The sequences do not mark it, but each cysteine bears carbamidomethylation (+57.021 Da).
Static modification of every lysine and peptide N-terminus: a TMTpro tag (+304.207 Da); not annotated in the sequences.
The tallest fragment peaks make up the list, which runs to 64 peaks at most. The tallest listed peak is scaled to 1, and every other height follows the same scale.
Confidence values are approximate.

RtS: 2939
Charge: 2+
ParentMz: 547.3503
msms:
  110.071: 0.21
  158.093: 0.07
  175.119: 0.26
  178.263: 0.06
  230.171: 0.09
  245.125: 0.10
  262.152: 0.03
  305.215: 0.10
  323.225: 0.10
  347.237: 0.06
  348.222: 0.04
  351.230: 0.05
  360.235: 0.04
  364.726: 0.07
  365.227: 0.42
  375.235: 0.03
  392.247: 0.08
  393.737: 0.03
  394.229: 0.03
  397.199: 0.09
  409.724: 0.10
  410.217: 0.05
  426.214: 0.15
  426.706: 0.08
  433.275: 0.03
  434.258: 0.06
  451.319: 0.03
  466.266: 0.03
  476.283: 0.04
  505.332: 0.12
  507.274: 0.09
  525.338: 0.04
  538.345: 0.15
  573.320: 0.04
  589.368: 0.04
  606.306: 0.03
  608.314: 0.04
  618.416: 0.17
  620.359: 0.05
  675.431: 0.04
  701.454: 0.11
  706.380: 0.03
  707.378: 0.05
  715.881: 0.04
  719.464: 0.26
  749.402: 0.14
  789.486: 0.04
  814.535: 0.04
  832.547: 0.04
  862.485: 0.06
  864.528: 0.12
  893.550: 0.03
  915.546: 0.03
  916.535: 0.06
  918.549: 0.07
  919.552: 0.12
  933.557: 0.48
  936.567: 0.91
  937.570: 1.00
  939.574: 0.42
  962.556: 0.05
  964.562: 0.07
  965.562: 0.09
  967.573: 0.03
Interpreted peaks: 175.119 y1, 262.152 y2, 375.235 y3, 476.283 y4, 589.368 y5, 392.247 b1, 505.332 b2, 618.416 b3, 719.464 b4, 832.547 b5, 158.093 y1-17, 245.125 y2-17, 701.454 b4-18, 814.535 b5-18, 538.345 precursor-18^2, 305.215 whole tag
Likeliest peptide: SILTISR (99%)
Chemical formula: C42[13C]7H89N11[15N]2O14; Precursor error: +3.0 ppm; Backbone bonds with an ion: 6 of 6; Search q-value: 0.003; Source protein: Methionine--tRNA ligase, cytoplasmic (Mars1, Q68FL6); Residues: 709-715; Protein's organism: Mus musculus; Order not shown by the fragments: none

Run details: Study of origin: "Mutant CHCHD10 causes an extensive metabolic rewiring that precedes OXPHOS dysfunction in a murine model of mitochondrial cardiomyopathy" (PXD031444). The sample analysed here came from Mus musculus. Recorded for this sample: material: heart. Digestion was done with trypsin. MS/MS on Orbitrap Fusion Lumos, fragmentation by HCD.